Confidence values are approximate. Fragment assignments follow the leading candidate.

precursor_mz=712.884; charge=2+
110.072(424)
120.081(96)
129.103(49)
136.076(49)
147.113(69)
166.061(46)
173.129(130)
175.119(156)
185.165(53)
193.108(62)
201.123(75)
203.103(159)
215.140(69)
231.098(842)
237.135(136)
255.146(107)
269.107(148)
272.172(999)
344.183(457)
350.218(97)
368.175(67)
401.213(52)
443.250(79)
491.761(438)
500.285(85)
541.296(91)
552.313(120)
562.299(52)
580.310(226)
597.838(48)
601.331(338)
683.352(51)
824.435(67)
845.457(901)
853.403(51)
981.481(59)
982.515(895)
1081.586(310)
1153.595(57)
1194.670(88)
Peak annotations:
y2 272.172
y7 845.457
y8 982.515
b2 231.098
b3 344.183
y8²⁺ 491.761
imm. H 110.072
y5 601.331
y9 1081.586
b5 580.310
a2 203.103
y1 175.119
internal-HM 269.107
internal-VH 237.135
internal-TV-CO 173.129
a5 552.313
y2-NH3 255.146
internal-IVH 350.218
y9²⁺ 541.296
y10 1194.670
y4 500.285
b4 443.250
internal-TV 201.123
internal-IT 215.140
internal-VHM 368.175
b7 824.435
b10 1153.595
b5-H2O 562.299
y3 401.213
y10²⁺ 597.838
Suggested sequence: TEIVHMITVEPR
Certainty: 99%
Formula: C62H105N17O19S
Monoisotopic mass: 1423.7493 Da
Matched intensity: 93%
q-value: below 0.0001
From protein: Stretchin-Mlck, isoform R (Strn-Mlck, A1ZA73)
Residues: 1427-1438
Precursor neutral mass: 1423.753 Da

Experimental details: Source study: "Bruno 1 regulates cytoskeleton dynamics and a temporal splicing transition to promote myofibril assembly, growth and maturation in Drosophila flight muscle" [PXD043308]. The sample was taken from Drosophila melanogaster. Digestion was done with trypsin. Instrument: Q Exactive HF; fragmentation: HCD.